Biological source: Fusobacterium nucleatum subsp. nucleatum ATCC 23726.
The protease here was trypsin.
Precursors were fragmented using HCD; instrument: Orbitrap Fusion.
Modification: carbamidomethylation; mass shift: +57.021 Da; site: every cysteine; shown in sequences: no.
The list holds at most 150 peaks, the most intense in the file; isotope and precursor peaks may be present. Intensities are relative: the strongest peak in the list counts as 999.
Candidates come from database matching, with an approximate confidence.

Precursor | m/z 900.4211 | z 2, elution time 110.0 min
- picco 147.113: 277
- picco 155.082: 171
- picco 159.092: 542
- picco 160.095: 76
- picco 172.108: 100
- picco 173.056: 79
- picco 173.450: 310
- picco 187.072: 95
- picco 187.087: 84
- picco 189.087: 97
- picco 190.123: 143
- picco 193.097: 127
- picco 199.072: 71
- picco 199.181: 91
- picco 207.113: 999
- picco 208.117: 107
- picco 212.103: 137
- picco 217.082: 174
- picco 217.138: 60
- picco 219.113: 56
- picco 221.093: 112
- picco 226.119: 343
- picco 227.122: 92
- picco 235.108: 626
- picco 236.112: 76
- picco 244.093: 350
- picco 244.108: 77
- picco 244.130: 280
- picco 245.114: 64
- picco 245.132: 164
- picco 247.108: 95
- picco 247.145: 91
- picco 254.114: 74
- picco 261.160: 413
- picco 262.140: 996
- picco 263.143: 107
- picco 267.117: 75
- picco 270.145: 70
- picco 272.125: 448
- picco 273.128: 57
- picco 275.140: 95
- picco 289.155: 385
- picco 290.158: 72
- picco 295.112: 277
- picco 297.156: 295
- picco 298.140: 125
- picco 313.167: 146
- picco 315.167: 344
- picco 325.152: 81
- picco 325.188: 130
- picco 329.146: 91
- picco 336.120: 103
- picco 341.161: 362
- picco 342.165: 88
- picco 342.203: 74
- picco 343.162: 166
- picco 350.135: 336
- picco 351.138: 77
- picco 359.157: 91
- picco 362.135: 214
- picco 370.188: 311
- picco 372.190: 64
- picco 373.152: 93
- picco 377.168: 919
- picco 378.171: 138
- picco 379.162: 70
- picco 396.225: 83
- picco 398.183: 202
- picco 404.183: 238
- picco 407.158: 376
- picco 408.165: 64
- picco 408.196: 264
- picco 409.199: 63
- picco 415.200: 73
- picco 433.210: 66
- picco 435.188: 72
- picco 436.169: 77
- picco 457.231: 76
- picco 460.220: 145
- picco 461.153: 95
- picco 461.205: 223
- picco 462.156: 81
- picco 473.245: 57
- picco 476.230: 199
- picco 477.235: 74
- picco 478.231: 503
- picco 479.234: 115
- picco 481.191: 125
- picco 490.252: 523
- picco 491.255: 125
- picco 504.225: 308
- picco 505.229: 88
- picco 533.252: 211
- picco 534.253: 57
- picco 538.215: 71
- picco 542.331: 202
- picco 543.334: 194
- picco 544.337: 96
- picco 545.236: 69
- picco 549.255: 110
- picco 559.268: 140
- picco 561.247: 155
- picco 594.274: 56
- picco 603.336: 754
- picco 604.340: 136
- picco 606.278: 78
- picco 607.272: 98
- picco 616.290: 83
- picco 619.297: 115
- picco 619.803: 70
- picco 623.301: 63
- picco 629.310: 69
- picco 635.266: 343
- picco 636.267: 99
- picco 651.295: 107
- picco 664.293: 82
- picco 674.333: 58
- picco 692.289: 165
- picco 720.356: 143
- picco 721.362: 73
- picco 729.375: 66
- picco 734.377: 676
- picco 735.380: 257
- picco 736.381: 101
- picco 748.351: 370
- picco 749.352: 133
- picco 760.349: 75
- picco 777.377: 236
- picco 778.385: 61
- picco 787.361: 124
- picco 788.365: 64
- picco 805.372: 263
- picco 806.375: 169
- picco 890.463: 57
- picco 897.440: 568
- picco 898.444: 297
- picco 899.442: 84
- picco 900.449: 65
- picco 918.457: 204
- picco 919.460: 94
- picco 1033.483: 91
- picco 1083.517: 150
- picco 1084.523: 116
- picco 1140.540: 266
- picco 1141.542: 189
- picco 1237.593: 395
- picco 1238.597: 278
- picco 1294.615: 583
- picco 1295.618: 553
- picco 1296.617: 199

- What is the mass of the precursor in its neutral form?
  1798.828 Da, where the mass equals 2 times (m/z − 1.00728).

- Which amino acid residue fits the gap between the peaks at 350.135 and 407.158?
  A difference of 57.023 is observed; it matches glycine (G), residue mass 57.021.

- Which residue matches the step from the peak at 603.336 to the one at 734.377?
  The distance between the peaks is 131.041, which fits the residue mass of methionine (M), 131.040.

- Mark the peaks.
  147.113: y1
155.082: int. GP
159.092: immonium W
160.095: immonium W 13C
173.056: int. DG
187.072: int. AD
207.113: a2
208.117: a2 13C
212.103: int. GPG
217.138: int. ML-28
235.108: b2
236.112: b2 13C
244.093: int. ADG
244.108: int. GW
244.130: y2-18
245.132: int. ML
262.140: y2
263.143: y2 13C
267.117: int. YM-28
272.125: int. DGV
273.128: int. DGV 13C
295.112: int. YM
329.146: int. DGVG
341.161: int. PGW
342.165: int. PGW 13C
342.203: int. LID
343.162: int. ADGV
350.135: b3
351.138: b3 13C
359.157: y3-18
377.168: y3
378.171: y3 13C
379.162: a4
398.183: int. GPGW
407.158: b4
408.165: b4 13C
408.196: int. YML
409.199: int. YML 13C
457.231: int. LIDD
473.245: int. MLID
481.191: int. WYM
490.252: y4
491.255: y4 13C
504.225: int. PGWY
505.229: int. PGWY 13C
538.215: int. GWYM
545.236: b6-18
594.274: int. WYML
603.336: y5
604.340: y5 13C
619.297: y10^2+
619.803: y10^2+ 13C
635.266: int. PGWYM
636.267: int. PGWYM 13C
734.377: y6
735.380: y6 13C
736.381: y6 13C2
748.351: int. PGWYML
749.352: int. PGWYML 13C
897.440: y7
898.444: y7 13C
899.442: y7 13C2
900.449: y7 13C3
1083.517: y8
1084.523: y8 13C
1140.540: y9
1141.542: y9 13C
1237.593: y10
1238.597: y10 13C
1294.615: y11
1295.618: y11 13C
1296.617: y11 13C2

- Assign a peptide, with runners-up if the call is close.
  - YADGVGPGWYMLIDDK: 0.99

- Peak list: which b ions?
  b2, b3 and b4.

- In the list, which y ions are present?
  y1, y2, y3, y4, y5, y6, y7, y8, y9, y10 and y11.

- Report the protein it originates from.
  glycerophosphodiester phosphodiesterase (glpQ, D5REY0), residues 267 to 282.

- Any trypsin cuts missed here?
  None.